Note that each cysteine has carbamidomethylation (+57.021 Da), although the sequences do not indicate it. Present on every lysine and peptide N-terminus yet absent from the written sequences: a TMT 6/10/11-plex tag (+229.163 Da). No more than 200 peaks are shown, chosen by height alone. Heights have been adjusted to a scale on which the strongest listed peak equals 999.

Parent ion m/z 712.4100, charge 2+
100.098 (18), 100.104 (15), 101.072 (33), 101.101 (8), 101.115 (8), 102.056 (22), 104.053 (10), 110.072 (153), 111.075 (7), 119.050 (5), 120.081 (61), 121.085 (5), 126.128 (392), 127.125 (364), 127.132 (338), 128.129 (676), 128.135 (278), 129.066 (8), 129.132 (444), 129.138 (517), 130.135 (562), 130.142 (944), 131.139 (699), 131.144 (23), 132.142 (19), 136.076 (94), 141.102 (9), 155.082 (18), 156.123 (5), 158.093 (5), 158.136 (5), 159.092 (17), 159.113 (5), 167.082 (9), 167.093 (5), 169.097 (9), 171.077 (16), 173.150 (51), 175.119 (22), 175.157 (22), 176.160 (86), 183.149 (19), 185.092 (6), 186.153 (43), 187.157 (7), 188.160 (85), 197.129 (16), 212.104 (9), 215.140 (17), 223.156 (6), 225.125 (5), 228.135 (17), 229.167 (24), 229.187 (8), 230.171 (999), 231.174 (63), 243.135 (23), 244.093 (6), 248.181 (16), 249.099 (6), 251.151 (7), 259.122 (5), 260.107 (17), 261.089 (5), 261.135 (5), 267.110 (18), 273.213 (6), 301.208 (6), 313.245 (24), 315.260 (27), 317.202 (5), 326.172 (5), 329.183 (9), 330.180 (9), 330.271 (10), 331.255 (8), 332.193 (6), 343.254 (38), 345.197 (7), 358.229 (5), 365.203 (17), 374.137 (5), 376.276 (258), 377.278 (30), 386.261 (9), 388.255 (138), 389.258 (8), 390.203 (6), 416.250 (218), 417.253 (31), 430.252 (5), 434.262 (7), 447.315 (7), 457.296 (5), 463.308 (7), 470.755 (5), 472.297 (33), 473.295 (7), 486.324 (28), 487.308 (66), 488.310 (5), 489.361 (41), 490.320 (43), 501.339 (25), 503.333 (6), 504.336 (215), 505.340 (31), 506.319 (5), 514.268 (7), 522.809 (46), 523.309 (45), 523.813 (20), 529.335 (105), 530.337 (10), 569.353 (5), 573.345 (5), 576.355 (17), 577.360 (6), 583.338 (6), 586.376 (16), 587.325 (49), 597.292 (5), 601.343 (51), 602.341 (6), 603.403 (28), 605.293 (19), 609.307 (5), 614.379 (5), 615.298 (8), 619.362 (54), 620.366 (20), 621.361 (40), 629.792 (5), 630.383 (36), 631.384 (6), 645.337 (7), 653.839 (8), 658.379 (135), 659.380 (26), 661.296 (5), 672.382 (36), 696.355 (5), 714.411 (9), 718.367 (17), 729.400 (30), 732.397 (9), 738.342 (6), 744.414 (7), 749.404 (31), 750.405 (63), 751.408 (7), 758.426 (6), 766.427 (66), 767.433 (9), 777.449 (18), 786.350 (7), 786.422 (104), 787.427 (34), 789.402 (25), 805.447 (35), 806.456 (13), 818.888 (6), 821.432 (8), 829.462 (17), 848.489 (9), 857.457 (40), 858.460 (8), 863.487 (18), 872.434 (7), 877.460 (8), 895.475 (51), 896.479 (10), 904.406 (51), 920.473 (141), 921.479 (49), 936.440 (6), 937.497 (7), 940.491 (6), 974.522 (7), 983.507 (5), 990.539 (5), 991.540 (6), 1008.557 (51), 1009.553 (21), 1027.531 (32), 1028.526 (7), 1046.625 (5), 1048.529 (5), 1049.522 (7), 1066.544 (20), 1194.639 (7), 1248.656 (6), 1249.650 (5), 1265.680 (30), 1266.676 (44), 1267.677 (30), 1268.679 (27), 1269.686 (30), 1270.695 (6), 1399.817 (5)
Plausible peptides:
1) WLEFDQK, high, 90%
Mass error: +9.9 ppm
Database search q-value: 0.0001
Source protein: Kelch-like protein 31 (Klhl31, Q8BWA5)
Precursor neutral mass: 1422.805 Da
Fragment ions:
230.171	tag ion
130.142	tag reporter
131.139	tag reporter
128.129	tag reporter
130.135	tag reporter
129.138	tag reporter
129.132	tag reporter
126.128	tag reporter
127.125	tag reporter
127.132	tag reporter
128.135	tag reporter
376.276	y1
416.250	b1
504.336	y2
920.473	b5
388.255	a1
658.379	b3
529.335	b2
487.308	y2-NH3
766.427	y4
231.174	tag ion isotope
120.081	immonium F
619.362	y3
1008.557	y6
895.475	y5
921.479	b5 isotope
630.383	a3
805.447	b4
101.072	immonium Q
505.340	y2 isotope
417.253	b1 isotope
749.404	y4-NH3
377.278	y1 isotope
486.324	y2-H2O
659.380	b3 isotope
501.339	a2
131.144	tag reporter
102.056	immonium E
1009.553	y6 isotope
620.366	y3 isotope
132.142	tag reporter isotope
777.449	a4
159.092	immonium W
806.456	b4 isotope
896.479	y5 isotope
530.337	b2 isotope
767.433	y4 isotope
877.460	y5-H2O
389.258	a1 isotope
390.203	internal LEF
991.540	y6-NH3
631.384	a3 isotope
1048.529	b6
121.085	immonium F isotope
488.310	y2-NH3 isotope
990.539	y6-H2O
Likely co-fragmented peptide: IEDMAM(ox)M(ox)THLHEPAVLYNLK (4+), giving b2 472.297, y2 489.361, b3 587.325, y3 603.403, b4 718.367, b5 789.402, b6 936.440

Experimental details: Sample from Mus musculus. The sample: material: skeletal muscle. Enzymatic digestion was performed using trypsin. Acquired on Q Exactive HF.